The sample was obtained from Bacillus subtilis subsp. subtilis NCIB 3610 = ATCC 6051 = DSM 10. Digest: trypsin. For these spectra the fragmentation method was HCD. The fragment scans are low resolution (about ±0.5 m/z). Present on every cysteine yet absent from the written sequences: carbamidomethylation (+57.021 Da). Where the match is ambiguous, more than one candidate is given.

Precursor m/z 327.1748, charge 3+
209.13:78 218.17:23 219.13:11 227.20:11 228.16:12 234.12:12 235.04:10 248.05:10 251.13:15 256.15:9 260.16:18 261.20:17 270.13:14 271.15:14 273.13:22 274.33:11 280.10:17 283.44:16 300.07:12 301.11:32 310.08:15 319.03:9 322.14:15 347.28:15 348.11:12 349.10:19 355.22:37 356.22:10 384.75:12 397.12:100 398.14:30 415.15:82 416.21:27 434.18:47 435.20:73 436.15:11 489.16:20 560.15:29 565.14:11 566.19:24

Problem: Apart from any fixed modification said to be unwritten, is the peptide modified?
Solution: No.

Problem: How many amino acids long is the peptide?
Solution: Number of residues: 8.

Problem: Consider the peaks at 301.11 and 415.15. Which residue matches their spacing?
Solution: The two peaks differ by 114.04; this matches asparagine (N), residue mass 114.04.

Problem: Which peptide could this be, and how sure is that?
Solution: HYNPLHAK
Confidence: near certain
Alternatives: n/a

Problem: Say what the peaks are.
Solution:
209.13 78 ?
218.17 23 y2
219.13 11 ?
227.20 11 ?
228.16 12 ?
234.12 12 ?
235.04 10 ?
248.05 10 ?
251.13 15 ?
256.15 9 ?
260.16 18 ?
261.20 17 ?
270.13 14 ?
271.15 14 ?
273.13 22 a2
274.33 11 ?
280.10 17 ?
283.44 16 y5++
300.07 12 ?
301.11 32 b2
310.08 15 ?
319.03 9 ?
322.14 15 ?
347.28 15 ?
348.11 12 ?
349.10 19 ?
355.22 37 y3
356.22 10 y3 M+1
384.75 12 ?
397.12 100 b3-H2O
398.14 30 b3-H2O M+1
415.15 82 b3
416.21 27 b3 M+1
434.18 47 ?
435.20 73 ?
436.15 11 ?
489.16 20 ?
560.15 29 ?
565.14 11 ?
566.19 24 ?